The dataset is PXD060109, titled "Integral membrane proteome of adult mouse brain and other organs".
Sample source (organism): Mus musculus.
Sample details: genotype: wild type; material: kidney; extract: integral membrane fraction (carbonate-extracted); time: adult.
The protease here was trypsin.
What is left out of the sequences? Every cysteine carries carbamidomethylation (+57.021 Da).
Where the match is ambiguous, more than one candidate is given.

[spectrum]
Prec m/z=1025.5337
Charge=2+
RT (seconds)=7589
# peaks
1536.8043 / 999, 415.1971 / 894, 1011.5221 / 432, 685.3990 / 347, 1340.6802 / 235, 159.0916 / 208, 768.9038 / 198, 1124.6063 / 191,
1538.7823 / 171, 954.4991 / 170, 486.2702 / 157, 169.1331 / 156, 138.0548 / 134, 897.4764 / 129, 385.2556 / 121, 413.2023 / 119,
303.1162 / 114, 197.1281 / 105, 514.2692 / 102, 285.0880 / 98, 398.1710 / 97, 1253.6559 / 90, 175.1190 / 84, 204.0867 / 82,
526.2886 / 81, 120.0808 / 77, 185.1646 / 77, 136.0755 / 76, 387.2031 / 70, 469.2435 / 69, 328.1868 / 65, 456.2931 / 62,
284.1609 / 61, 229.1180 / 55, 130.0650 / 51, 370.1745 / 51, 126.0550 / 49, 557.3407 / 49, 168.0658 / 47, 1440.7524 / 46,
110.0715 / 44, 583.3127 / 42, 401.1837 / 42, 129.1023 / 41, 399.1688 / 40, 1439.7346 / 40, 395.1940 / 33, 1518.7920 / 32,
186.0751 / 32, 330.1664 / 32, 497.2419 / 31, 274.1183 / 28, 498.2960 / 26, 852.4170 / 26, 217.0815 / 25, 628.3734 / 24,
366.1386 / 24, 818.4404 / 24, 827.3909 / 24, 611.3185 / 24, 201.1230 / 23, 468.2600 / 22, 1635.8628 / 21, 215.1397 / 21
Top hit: WDLVPVSELGGPDGATAPIR
Estimated confidence: 0.99
Competing matches: none close
Modified residues: none
Formula: C92H144N24O29
Error: -0.1 ppm
Intensity explained: 77%
Bonds covered: 15 of 19
Taxon: Mus musculus
Neutral mass: 2049.053 Da
Order not shown by the fragments: W1-L3, P12-D13, P18-I19
Assignments:
y1 175.1190
y3 385.2556
y4 456.2931
y5 557.3407
y6 628.3734
y7 685.3990
y9 897.4764
y10 954.4991
y11 1011.5221
y12 1124.6063
y13 1253.6559
y14 1340.6802
y16 1536.8043
y16^2+ 768.9038
y17 1635.8628
y17^2+ 818.4404
b3 415.1971
b4 514.2692
b5 611.3185
y10-NH3^2+ 469.2435
y16-H2O 1518.7920
a2 274.1183
a3 387.2031
a4 486.2702
int. VP-CO 169.1331
int. VP 197.1281
int. DL-CO 201.1230
int. SE 217.0815
int. DL 229.1180
int. PVS 284.1609
int. DLV 328.1868
int. SEL 330.1664
int. PVSE 413.2023
int. PVSEL 526.2886
int. PVSELG 583.3127
immonium W 159.0916